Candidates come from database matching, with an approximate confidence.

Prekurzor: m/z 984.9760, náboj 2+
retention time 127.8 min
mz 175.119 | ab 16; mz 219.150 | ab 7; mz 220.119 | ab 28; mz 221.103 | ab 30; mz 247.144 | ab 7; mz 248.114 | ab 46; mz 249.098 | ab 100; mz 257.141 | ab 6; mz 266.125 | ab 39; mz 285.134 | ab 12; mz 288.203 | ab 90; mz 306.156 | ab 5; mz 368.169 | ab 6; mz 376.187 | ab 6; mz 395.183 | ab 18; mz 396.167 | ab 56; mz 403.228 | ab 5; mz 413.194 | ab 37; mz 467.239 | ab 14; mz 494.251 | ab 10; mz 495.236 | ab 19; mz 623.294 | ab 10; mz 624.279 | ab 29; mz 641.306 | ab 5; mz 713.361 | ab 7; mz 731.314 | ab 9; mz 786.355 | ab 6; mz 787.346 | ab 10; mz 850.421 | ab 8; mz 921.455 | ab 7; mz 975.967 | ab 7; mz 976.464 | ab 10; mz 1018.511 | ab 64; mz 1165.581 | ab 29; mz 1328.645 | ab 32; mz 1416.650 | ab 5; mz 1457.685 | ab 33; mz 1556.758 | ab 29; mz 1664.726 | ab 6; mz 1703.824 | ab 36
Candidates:
- QHFVEYFPAHFYDLR - very strong
Modified residues: none
Formula: C96H125N23O23
Calculated mass: 1967.9319 Da
Precursor mass error: +2.8 ppm
Cleavages seen: 12 of 14
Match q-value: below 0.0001
Protein match: ATP synthase subunit d, mitochondrial (atp-5, Q17763)
Position in protein: 139-153
Measured neutral mass: 1967.937 Da
Stretches of unproven order: Q1-H2, F11-Y12
Identified fragments:
* 175.119 = y(1)
* 219.150 = int. FV-28
* 247.144 = int. FV
* 248.114 = b(2)-18
* 249.098 = b(2)-17
* 257.141 = int. HF-28
* 266.125 = b(2)
* 285.134 = int. HF
* 288.203 = y(2)
* 306.156 = int. PAH
* 376.187 = int. FVE
* 395.183 = b(3)-18
* 396.167 = b(3)-17
* 403.228 = y(3)
* 413.194 = b(3)
* 494.251 = b(4)-18
* 495.236 = b(4)-17
* 623.294 = b(5)-18
* 624.279 = b(5)-17
* 641.306 = b(5)
* 713.361 = y(5)
* 731.314 = int. PAHFYD
* 786.355 = b(6)-18
* 787.346 = b(6)-17
* 850.421 = y(6)
* 921.455 = y(7)
* 975.967 = prec-18^2
* 976.464 = prec-17^2
* 1018.511 = y(8)
* 1165.581 = y(9)
* 1328.645 = y(10)
* 1457.685 = y(11)
* 1556.758 = y(12)
* 1664.726 = b(13)-17
* 1703.824 = y(13)

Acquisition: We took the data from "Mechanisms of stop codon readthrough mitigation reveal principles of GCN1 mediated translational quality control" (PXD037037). Species listed for the study: Caenorhabditis elegans and Homo sapiens. enzyme=trypsin. Acquisition: HCD on Q Exactive HF.